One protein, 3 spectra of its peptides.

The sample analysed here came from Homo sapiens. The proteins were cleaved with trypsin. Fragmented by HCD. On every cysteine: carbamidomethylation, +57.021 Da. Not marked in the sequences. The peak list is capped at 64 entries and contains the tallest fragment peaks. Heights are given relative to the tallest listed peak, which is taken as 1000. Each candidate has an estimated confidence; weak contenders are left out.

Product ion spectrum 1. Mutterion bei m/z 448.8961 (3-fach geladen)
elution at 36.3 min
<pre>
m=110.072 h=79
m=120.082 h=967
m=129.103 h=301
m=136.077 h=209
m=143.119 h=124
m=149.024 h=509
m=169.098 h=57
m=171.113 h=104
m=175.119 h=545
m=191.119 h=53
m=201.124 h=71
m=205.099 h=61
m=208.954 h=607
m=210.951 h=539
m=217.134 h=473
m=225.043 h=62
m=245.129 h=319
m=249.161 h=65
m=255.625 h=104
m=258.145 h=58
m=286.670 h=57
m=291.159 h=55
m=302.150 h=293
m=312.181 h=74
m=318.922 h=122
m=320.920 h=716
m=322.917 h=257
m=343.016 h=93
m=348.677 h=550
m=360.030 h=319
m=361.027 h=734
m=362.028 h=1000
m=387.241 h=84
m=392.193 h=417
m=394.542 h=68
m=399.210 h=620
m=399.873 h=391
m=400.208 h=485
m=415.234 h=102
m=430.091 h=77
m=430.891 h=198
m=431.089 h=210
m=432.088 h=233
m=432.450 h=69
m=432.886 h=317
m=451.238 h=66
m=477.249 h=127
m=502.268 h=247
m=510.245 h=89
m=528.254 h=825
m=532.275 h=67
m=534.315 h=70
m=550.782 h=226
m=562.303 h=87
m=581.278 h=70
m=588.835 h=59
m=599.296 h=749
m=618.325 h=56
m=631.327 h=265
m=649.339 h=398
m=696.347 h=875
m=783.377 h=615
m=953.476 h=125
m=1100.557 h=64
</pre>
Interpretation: FPFGISPAQ[Deamidated]SHR
Reliability: very strong
Annotation:
  120.08 imm(F)
  696.35 y6
  528.25 y4
  599.30 y5
  399.21 y3
  783.38 y7
  348.68 y6++
  175.12 y1
  400.21 y11+++ M+1
  217.13 a2
  392.19 b3
  649.34 b6
  399.87 y11+++
  245.13 b2
  302.15 int(PFG)
  631.33 b6-H2O
  502.27 int(PFGIS)
  550.78 y10++
  477.25 y9++
  953.48 y9
  143.12 int(GI-CO)
  171.11 int(GI)
  255.63 y4-H2O++
  415.23 int(PFGI)
  510.25 y4-H2O
  562.30 b5
  110.07 imm(H)
  312.18 y2
  201.12 int(IS)
  581.28 y5-H2O
  1100.56 y10
  205.10 int(FG)
  258.15 int(GIS)
  169.10 int(PA)

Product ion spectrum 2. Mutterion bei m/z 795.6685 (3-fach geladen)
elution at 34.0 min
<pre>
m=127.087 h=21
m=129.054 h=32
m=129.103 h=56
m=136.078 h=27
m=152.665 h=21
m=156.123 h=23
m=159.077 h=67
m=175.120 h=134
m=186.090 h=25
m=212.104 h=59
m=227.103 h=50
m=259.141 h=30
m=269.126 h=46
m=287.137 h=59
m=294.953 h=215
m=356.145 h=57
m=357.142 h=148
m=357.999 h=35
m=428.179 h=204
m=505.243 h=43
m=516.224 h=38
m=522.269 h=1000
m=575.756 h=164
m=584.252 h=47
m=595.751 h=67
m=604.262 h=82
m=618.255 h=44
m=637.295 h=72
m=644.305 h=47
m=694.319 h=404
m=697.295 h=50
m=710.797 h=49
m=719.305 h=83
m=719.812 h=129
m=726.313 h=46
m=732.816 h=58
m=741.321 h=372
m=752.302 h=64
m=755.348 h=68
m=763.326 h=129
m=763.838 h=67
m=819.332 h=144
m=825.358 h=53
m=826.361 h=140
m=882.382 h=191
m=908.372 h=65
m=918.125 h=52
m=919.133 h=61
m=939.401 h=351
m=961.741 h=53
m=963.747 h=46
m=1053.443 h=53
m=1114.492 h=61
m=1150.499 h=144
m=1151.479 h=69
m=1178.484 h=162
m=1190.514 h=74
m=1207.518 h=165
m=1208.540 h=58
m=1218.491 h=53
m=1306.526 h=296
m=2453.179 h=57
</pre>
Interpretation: APGSDPFM[Oxidation]SSGQGPNGGMGDPYSR
Reliability: very strong
Annotation:
  522.27 y4
  694.32 y6
  939.40 y9
  428.18 b5
  882.38 y8
  1207.52 y12
  575.76 y11++
  1178.48 b12
  357.14 int(PGSD)
  819.33 b8
  1150.50 y11
  175.12 y1
  604.26 y12++
  637.30 y5
  595.75 y12-NH3++
  212.10 int(PN)
  1053.44 y10
  825.36 y7
  1218.49 b13-NH3
  269.13 int(GPN)
  505.24 y4-NH3
  136.08 imm(Y)
  186.09 int(GQ)

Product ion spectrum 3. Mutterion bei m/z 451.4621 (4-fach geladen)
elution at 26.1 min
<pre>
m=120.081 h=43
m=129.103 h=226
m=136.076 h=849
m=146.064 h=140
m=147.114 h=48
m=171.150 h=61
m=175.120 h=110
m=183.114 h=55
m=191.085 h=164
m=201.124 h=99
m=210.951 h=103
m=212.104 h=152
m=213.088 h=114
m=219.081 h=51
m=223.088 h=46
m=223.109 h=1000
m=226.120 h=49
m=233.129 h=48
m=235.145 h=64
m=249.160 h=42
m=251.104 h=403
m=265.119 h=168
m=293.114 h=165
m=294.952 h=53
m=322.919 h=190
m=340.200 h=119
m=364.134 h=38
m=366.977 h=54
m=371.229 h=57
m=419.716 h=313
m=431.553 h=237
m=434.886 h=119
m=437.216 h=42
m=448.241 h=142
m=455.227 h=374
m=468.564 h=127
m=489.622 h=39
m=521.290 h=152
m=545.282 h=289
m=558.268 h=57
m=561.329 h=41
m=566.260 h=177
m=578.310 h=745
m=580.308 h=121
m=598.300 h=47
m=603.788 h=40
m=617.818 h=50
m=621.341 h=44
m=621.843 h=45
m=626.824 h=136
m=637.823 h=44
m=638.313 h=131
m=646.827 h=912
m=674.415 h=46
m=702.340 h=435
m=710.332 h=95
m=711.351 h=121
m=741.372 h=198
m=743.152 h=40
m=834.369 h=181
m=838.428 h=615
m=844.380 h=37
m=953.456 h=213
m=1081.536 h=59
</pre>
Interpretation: MSYEPNKDPYGSMRK
Reliability: very strong
Annotation:
  223.11 int(SY-CO)
  646.83 y11++
  136.08 imm(Y)
  578.31 y5
  838.43 y7
  702.34 y12-H2O++
  251.10 int(SY)
  455.23 int(PNKD)
  419.72 y7++
  431.55 y11+++
  129.10 y1-H2O
  953.46 y8
  741.37 y6
  265.12 int(YE-CO)
  293.11 int(YE)
  191.09 a2
  212.10 int(PN)
  521.29 y4
  638.31 y11-NH3++
  711.35 y12++
  340.20 int(PNK)
  213.09 int(DP)
  1081.54 y9
  219.08 b2
  147.11 y1
  598.30 y10++
  637.82 y11-H2O++
  364.13 b3-H2O

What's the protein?
AT-rich interactive domain-containing protein 1A (ARID1A, O14497).